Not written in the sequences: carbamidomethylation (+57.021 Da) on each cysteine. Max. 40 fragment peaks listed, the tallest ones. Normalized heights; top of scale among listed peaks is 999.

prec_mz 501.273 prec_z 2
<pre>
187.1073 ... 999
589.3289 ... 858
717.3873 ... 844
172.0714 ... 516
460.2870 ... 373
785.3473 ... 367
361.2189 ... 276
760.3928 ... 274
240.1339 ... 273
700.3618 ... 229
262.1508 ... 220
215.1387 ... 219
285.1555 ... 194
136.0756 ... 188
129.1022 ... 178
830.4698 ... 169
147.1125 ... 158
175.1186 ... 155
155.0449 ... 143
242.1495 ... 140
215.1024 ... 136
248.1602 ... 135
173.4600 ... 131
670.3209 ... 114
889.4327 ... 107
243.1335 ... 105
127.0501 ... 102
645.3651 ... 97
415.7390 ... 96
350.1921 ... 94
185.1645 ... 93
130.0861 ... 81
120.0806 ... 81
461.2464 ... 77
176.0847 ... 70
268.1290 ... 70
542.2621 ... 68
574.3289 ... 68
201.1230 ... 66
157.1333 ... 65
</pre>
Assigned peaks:
175.1186	y1
262.1508	y2
361.2189	y3
460.2870	y4
589.3289	y5
717.3873	y6
830.4698	y7
415.7390	y7^2
172.0714	b2
285.1555	b3
700.3618	y6-NH3
350.1921	y6-H2O^2
155.0449	b2-NH3
268.1290	b3-NH3
187.1073	int(VS)
242.1495	int(IQ)
Call: GNIQEVVSR, high
Matched intensity: 62% | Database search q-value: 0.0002 | Order taken from the database: G1-N2

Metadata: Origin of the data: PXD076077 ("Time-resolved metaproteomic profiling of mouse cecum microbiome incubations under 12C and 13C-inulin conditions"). Cleaved with trypsin. Instrument: Orbitrap Fusion; fragmentation: HCD.